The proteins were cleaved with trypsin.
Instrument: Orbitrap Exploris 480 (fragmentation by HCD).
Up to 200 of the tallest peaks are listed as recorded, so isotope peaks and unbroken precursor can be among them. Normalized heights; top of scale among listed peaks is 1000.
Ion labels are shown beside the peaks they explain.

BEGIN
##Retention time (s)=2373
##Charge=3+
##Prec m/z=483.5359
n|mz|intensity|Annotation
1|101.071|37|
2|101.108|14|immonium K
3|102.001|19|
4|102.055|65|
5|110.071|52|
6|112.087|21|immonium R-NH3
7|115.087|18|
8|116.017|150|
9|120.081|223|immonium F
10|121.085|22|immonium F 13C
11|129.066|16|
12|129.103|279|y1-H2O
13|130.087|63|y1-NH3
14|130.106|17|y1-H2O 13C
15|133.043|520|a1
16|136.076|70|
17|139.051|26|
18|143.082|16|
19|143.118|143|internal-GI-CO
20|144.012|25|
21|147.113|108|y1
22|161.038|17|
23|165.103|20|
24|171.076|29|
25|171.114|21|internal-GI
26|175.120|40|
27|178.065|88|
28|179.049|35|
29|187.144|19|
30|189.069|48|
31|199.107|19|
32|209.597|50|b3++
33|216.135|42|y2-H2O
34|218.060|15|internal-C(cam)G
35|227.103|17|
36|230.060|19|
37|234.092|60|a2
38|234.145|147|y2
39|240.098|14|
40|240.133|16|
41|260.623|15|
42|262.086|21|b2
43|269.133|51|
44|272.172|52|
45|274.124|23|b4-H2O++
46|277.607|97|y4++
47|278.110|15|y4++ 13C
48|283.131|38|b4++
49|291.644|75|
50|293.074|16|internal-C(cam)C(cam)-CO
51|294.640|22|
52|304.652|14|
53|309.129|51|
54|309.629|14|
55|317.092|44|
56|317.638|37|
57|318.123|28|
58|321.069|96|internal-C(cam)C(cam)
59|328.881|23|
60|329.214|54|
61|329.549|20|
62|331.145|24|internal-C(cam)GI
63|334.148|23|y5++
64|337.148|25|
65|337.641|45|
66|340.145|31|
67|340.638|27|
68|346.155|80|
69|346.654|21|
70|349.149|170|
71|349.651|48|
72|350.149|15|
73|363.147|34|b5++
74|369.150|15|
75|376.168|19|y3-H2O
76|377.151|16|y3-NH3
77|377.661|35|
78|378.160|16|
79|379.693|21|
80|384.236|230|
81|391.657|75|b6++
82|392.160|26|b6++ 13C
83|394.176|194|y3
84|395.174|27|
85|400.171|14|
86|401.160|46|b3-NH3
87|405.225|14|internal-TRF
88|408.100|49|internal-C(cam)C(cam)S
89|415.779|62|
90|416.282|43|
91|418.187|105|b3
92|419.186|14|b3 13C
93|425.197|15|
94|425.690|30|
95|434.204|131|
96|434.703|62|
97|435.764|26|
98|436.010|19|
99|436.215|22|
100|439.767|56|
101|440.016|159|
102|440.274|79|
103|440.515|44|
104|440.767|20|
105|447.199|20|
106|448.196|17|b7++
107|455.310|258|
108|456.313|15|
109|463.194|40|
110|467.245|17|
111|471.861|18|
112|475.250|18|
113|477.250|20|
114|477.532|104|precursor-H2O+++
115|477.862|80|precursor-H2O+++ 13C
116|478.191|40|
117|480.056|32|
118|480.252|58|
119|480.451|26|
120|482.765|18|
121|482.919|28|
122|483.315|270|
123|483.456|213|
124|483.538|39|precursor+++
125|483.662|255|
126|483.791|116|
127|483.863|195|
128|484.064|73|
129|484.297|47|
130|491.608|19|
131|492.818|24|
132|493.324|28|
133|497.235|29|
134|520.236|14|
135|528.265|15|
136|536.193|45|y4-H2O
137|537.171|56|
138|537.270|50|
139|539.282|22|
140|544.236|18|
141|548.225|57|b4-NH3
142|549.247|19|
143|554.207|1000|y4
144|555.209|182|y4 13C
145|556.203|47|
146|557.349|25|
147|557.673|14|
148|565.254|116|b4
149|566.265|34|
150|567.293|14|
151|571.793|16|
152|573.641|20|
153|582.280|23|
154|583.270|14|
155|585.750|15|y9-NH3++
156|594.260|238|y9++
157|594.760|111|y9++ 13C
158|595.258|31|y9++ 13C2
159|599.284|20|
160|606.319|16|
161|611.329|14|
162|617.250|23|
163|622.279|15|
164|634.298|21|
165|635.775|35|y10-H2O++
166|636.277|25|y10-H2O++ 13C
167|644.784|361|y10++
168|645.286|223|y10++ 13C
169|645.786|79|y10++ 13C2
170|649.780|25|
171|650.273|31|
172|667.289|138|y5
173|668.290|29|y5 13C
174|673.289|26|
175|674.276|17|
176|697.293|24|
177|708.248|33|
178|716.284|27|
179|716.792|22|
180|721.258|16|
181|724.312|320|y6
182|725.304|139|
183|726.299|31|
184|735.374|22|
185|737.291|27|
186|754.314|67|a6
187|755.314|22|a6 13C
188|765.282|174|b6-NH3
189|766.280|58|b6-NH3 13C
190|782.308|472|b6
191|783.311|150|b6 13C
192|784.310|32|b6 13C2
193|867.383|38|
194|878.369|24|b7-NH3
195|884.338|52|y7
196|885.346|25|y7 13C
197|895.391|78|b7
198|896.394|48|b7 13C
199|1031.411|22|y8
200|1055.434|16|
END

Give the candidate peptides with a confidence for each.
C(cam)TRFC(cam)GIC(cam)C(cam)SK
ID confidence: 99%